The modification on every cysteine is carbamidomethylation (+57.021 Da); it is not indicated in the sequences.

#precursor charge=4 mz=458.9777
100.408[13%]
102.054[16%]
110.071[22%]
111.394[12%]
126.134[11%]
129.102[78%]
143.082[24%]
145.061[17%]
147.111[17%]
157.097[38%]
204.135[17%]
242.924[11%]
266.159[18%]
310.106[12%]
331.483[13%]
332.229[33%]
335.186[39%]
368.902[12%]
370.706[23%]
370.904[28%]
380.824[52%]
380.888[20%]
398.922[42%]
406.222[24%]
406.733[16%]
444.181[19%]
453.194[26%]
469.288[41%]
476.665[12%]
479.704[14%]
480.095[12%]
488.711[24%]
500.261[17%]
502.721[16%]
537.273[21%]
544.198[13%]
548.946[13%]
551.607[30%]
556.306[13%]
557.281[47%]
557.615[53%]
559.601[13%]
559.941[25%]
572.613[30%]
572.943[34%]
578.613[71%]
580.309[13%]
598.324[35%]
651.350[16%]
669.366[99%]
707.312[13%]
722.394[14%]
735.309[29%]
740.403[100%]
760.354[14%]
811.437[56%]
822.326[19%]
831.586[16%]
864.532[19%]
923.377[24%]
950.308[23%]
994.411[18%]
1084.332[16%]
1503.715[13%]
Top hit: VGSAM[Oxidation]RSESTAAAEHKGK (99%)
Modified residues: oxidation on M5 | Molecular formula: C73H125N25O28S | Matched intensity: 51% | Species: Homo sapiens | Neutral mass: 1831.882 Da
Peak identities:
ion	m/z
E immonium	102.054
H immonium	110.071
a(2)	129.102
internal AA	143.082
internal GS	145.061
y(1)	147.111
b(2)	157.097
y(2)	204.135
internal HK	266.159
y(3)	332.229
y(6)(2+)	335.186
y(7)(2+)	370.706
y(8)(2+)	406.222
y(4)	469.288
y(10)(2+)	500.261
b(10)-H2O(2+)	502.721
y(16)(3+)	559.601
y(17)(3+)	578.613
y(5)-H2O	580.309
y(5)	598.324
y(6)-H2O	651.350
y(6)	669.366
y(7)-H2O	722.394
y(7)	740.403
y(8)	811.437

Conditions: Sample organism: Homo sapiens. Fragmentation was carried out by HCD.